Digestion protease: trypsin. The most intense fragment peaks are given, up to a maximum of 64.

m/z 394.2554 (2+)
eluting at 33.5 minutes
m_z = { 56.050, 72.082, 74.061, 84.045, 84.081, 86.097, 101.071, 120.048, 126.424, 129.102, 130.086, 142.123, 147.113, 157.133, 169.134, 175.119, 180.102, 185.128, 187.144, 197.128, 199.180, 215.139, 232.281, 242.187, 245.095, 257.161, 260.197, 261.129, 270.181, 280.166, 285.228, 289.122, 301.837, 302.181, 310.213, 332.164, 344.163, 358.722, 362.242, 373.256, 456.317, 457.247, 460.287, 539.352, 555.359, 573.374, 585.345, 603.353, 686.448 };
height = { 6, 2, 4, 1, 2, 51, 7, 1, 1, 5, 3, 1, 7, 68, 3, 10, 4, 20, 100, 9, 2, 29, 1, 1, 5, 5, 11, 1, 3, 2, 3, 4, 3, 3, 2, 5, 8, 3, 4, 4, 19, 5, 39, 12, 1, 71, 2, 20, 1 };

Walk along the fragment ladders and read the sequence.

Precursor: m/z 394.2554; charge: 2+; neutral mass: 786.496 Da.

Reading from the C-terminal end, the y series starts at water plus a proton (19.018):
y1 175.119: +156.101 = R
y3 373.256: +198.137 = tentatively V + V
y4 460.287: +87.031 = S
y5 573.374: +113.087 = L/I
From the final y ion to the whole peptide (MH+): 214.13 = a gap (could be L/I + T, in either order)

From these steps alone: [gap 214.13]LS[gap 198.137]R. L = Leu or Ile.

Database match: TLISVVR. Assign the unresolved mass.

214.13 Da is TL, whose residues add up to 214.132.
198.137 Da is VV, whose residues add up to 198.137.
The peptide's calculated mass is 786.496 Da.

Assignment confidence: 99%
Explained peaks:
V immonium	72.08
a1	74.06
L/I immonium	86.10
y1	175.12
a2	187.14
b2-H2O	197.13
b2	215.14
y2-NH3	257.16
b3-H2O	310.21
y3	373.26
y4	460.29
y5-H2O	555.36
y5	573.37